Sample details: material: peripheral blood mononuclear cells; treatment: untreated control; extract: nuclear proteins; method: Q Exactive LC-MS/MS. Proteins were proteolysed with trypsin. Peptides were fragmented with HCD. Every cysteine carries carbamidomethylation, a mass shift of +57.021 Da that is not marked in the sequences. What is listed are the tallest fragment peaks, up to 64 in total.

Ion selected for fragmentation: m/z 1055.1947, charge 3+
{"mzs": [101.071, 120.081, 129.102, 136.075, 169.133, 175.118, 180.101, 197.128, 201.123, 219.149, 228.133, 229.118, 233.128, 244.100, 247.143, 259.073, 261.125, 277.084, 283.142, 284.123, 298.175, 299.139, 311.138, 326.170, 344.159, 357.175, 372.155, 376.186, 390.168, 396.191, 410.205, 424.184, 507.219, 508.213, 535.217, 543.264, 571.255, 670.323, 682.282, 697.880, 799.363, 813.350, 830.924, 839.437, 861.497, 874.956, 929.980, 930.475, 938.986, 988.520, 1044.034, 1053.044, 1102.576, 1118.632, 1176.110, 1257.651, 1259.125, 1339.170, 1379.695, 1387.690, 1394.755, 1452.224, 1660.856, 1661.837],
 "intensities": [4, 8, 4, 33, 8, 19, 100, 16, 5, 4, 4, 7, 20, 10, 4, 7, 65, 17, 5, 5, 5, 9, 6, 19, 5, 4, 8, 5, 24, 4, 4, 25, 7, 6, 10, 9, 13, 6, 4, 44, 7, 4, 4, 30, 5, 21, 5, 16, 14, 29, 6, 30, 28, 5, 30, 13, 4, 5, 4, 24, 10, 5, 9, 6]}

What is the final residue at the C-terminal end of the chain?
Residue: arginine (R).

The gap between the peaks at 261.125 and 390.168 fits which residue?
They sit 129.043 apart, and that matches glutamate (E) (residue mass 129.043).

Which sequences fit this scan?
LM(+15.99)EPYYFVEVQAPADCVSAVYTVLARR
Confidence: confident
Runners-up: none close

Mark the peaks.
imm. Q = 101.071 | imm. F = 120.081 | imm. Y = 136.075 | y1+ = 175.118 | b2-CH4SO+ = 197.128 | internal TV = 201.123 | internal FV-CO = 219.149 | internal VQ = 228.133 | internal VE = 229.118 | a2+ = 233.128 | internal FV = 247.143 | internal M(+15.99)E-H2O = 259.073 | b2+ = 261.125 | internal M(+15.99)E = 277.084 | internal YF-CO = 283.142 | internal PAD = 284.123 | internal YF = 311.138 | b3-CH4SO+ = 326.170 | internal EVQ = 357.175 | b3-H2O+ = 372.155 | internal FVE = 376.186 | b3+ = 390.168 | internal YFV = 410.205 | internal PYY = 424.184 | internal PYYF = 571.255 | internal PYYFV = 670.323 | y12++ = 697.880 | internal PYYFVE = 799.363 | b6+ = 813.350 | y15-NH3++ = 830.924 | y15++ = 839.437 | y7-NH3+ = 861.497 | y16++ = 874.956 | y17-H2O++ = 929.980 | y17-NH3++ = 930.475 | y17++ = 938.986 | y18++ = 988.520 | y19-H2O++ = 1044.034 | y19++ = 1053.044 | y20++ = 1102.576 | y10-NH3+ = 1118.632 | y21++ = 1176.110 | y22++ = 1257.651 | y23++ = 1339.170 | y24++ = 1387.690 | y12+ = 1394.755 | y25++ = 1452.224 | y15-NH3+ = 1660.856

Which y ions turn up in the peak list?
y1, y12, y15, y16, y17, y18, y19, y20, y21, y22, y23, y24 and y25.

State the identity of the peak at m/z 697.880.
It is y12++ at m/z 697.880: the last 12 residues (CVSAVYTVLARR), charge 2+.